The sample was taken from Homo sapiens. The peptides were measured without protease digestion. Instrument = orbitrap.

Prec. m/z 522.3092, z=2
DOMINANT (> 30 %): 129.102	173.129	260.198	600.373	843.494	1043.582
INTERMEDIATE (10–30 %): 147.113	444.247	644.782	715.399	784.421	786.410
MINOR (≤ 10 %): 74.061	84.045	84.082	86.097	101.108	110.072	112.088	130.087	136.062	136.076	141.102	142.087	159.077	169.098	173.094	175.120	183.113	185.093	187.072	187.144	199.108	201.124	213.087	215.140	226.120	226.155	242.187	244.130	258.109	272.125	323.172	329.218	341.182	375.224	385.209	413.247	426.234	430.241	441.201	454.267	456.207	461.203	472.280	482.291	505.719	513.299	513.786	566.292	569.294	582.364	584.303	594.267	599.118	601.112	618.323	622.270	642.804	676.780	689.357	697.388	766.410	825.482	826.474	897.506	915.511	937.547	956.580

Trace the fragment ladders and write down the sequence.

With m/z 522.3092 and charge 2+, the precursor has a neutral mass of 1042.604 Da.

Reading the y ions from the C-terminus, with water plus a proton (19.018) as the start:
y1 147.113: +128.095 = K
y2 260.198: +113.085 = L/I
y3 375.224: +115.026 = D
y5 600.373: +225.149 = tentatively K + P, order unknown
y6 715.399: +115.026 = D
y7 843.494: +128.095 = K
y8 956.580: +113.086 = L/I
Intact peptide (MH+) less the final y ion: 87.03 = S

Here is the b series, read from the N-terminus and starting from a proton (1.007):
b2 201.124: +200.117 = tentatively L/I + S, or T + V, order unknown
b3 329.218: +128.094 = K
b4 444.247: +115.029 = D
b(n) 784.421: +340.174 = an unread stretch
b(n) 897.506: +113.085 = L/I
Going from the last b ion to the whole peptide (MH+ minus water): 128.09 = K

Combined: SLKD[225.149]DLK. These steps give only the mass of each gap. Mass does not tell L from I, so L stands for either.

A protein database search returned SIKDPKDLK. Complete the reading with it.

PK accounts for the 225.149 gap (calc. 225.148).
Peptide mass: 1042.602 Da (calculated).

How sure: near certain, 99%
What each peak is: 843.494 is y7, 600.373 is y5, 129.102 is y1-H2O, 173.129 is a2, 260.198 is y2, 444.247 is b4, 784.421 is b7, 715.399 is y6, 147.113 is y1, 201.124 is b2, 84.082 is immonium K-NH3, 86.097 is immonium L/I, 766.410 is b7-H2O, 697.388 is y6-H2O, 826.474 is y7-NH3, 341.182 is int. KDP, 513.299 is prec-H2O 2+, 897.506 is b8, 582.364 is y5-H2O, 130.087 is y1-NH3, 244.130 is int. KD, 226.155 is int. PK, 454.267 is int. IKDP, 242.187 is y2-H2O, 375.224 is y3, 456.207 is int. DPKD, 825.482 is y7-H2O, 956.580 is y8, 413.247 is y7-H2O 2+, 183.113 is b2-H2O, 185.093 is int. DP-CO, 329.218 is b3, 426.234 is b4-H2O, 213.087 is int. DP, 101.108 is immonium K